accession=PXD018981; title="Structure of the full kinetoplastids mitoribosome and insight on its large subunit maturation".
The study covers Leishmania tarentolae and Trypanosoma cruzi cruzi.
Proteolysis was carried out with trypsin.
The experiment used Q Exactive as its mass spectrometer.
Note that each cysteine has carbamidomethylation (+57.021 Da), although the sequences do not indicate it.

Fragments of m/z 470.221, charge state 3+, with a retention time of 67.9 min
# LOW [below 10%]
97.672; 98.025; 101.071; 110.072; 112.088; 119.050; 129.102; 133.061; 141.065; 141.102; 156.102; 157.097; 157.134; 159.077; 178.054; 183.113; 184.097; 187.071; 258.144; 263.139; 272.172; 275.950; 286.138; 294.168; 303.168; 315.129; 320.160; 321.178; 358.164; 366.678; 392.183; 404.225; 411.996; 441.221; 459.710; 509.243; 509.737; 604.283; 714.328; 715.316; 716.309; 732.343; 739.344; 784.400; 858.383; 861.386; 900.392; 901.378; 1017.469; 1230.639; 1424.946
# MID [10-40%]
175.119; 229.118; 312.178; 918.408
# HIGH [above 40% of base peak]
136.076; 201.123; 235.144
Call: DIYVGEQYEHR 0.99
Calculated mass: 1407.6419 Da
Intensity explained: 87%
Cleavages seen: 9 of 10
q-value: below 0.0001
Assignments:
175.119 y1
312.178 y2
441.221 y3
604.283 y4
732.343 y5
366.678 y5 2+
861.386 y6
918.408 y7
459.710 y7 2+
1017.469 y8
509.243 y8 2+
229.118 b2
392.183 b3
294.168 y2-H2O
714.328 y5-H2O
715.316 y5-NH3
358.164 y5-NH3 2+
900.392 y7-H2O
901.378 y7-NH3
201.123 a2
129.102 int(VG-CO)
157.097 int(VG)
159.077 int(GE-CO)
187.071 int(GE)
235.144 int(YV-CO)
263.139 int(YV)
286.138 int(VGE)
315.129 int(GEQ)
320.160 int(YVG)
101.071 imm Q
110.072 imm H
112.088 imm R-NH3
136.076 imm Y